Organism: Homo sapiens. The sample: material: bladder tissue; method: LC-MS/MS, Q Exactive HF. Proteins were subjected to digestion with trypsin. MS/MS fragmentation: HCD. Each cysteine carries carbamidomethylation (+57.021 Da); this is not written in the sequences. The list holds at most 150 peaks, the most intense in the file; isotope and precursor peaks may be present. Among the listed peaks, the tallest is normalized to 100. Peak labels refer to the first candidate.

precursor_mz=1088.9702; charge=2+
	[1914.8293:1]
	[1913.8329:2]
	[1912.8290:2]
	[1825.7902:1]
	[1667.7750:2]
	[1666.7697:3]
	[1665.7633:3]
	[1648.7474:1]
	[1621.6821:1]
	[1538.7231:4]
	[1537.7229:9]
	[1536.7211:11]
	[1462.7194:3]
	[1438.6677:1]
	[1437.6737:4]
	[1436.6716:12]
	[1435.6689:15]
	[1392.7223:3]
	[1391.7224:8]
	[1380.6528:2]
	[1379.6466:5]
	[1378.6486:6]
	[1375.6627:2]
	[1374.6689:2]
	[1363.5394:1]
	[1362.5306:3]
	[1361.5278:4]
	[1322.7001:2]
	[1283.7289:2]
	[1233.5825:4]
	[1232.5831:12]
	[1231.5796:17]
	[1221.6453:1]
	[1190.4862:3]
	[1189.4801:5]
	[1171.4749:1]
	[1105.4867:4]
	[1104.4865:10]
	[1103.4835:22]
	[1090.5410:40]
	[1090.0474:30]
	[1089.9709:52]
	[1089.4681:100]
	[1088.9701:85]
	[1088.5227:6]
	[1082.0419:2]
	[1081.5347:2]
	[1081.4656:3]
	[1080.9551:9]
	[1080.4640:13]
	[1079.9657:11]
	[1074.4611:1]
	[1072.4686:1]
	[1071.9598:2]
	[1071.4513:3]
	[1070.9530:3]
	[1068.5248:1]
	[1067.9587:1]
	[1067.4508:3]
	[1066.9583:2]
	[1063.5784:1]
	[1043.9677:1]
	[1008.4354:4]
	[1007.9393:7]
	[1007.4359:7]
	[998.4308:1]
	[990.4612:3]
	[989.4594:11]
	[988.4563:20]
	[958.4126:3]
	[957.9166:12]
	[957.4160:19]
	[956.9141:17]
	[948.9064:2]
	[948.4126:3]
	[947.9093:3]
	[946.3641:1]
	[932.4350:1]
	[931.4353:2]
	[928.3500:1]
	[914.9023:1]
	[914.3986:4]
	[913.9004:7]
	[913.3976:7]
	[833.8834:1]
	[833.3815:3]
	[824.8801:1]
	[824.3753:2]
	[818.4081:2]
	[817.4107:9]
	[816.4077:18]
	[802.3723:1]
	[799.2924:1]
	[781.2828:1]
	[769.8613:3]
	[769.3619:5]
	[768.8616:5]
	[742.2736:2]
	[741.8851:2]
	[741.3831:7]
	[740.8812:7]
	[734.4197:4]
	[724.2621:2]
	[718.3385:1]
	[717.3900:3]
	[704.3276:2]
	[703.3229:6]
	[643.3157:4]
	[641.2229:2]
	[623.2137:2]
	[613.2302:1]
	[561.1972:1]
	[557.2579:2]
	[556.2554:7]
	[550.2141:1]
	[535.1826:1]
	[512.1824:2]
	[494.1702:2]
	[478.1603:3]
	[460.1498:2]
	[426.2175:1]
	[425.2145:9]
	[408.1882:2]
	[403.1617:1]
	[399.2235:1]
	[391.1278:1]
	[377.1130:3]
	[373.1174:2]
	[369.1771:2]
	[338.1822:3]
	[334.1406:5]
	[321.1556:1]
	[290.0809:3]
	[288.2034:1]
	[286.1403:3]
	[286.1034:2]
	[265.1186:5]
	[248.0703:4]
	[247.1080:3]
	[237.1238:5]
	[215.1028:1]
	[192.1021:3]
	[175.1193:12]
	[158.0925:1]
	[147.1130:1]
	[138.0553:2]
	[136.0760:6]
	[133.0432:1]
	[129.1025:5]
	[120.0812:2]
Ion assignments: y_1 (175.1193); y_2 (338.1822); y_3 (425.2145); y_4 (556.2554); y_5 (703.3229); y_6 (816.4077); y_7 (931.4353); y_8 (988.4563); y_9 (1103.4835); y_10 (1231.5796); y_11 (1378.6486); y_12 (1435.6689); y_12++ (718.3385); y_13 (1536.7211); y_13++ (768.8616); y_14 (1665.7633); y_14++ (833.3815); y_15 (1825.7902); y_15++ (913.3976); y_16 (1912.8290); y_16++ (956.9141); y_17++ (1007.4359); b_2 (265.1186); b_4 (512.1824); b_5 (641.2229); b_6 (742.2736); b_7 (799.2924); b_8 (946.3641); b_9 (1074.4611); b_10 (1189.4801); b_12 (1361.5278); b_14 (1621.6821); y_1-NH3 (158.0925); y_2-NH3 (321.1556); y_3-NH3 (408.1882); y_14-H2O++ (824.3753); y_16-H2O++ (947.9093); y_17-H2O++ (998.4308); b_2-H2O (247.1080); b_3-H2O (334.1406); b_4-H2O (494.1702); b_5-H2O (623.2137); b_6-H2O (724.2621); b_7-H2O (781.2828); b_8-H2O (928.3500); b_10-H2O (1171.4749); a_2 (237.1238); a_5 (613.2302); precursor-H2O++ (1079.9657); precursor++ (1088.9701); internal SC (248.0703); internal GDL (286.1403); internal CE (290.0809); internal CET-H2O (373.1174); internal SCE (377.1130); internal CET (391.1278); internal TSCE (478.1603); immonium F (120.0812); immonium C(cam) (133.0432); immonium Y (136.0760); y_3 isotope (426.2175); y_4 isotope (557.2579); y_5 isotope (704.3276); y_13++ isotope (769.3619); y_13++ 2nd isotope (769.8613); y_6 isotope (817.4107); y_6 2nd isotope (818.4081); y_14-H2O++ isotope (824.8801); y_14++ isotope (833.8834); y_15++ isotope (913.9004); y_15++ 2nd isotope (914.3986); y_15++ 3rd isotope (914.9023); y_7 isotope (932.4350); y_16-H2O++ isotope (948.4126); y_16-H2O++ 2nd isotope (948.9064); y_16++ isotope (957.4160); y_16++ 2nd isotope (957.9166); y_16++ 3rd isotope (958.4126); y_8 isotope (989.4594); y_8 2nd isotope (990.4612); y_17++ isotope (1007.9393); y_17++ 2nd isotope (1008.4354); precursor-H2O++ isotope (1080.4640); precursor++ isotope (1089.4681); precursor++ 2nd isotope (1089.9709); y_9 isotope (1104.4865); y_9 2nd isotope (1105.4867); b_10 isotope (1190.4862); y_10 isotope (1232.5831); y_10 2nd isotope (1233.5825); b_12 isotope (1362.5306); b_12 2nd isotope (1363.5394); y_11 isotope (1379.6466); y_11 2nd isotope (1380.6528); y_12 isotope (1436.6716); y_12 2nd isotope (1437.6737); y_12 3rd isotope (1438.6677); y_13 isotope (1537.7229); y_13 2nd isotope (1538.7231); y_14 isotope (1666.7697); y_14 2nd isotope (1667.7750); y_16 isotope (1913.8329); y_16 2nd isotope (1914.8293)
Proposed peptides:
  YTSCETGFKDGDLFMSYR | 99%
Monoisotopic mass: 2175.9241 Da
Precursor mass error: +0.8 ppm
Explained intensity: 80%
From protein: Cytosolic purine 5'-nucleotidase (NT5C2, P49902)
Species: Homo sapiens
Order not shown by the fragments: none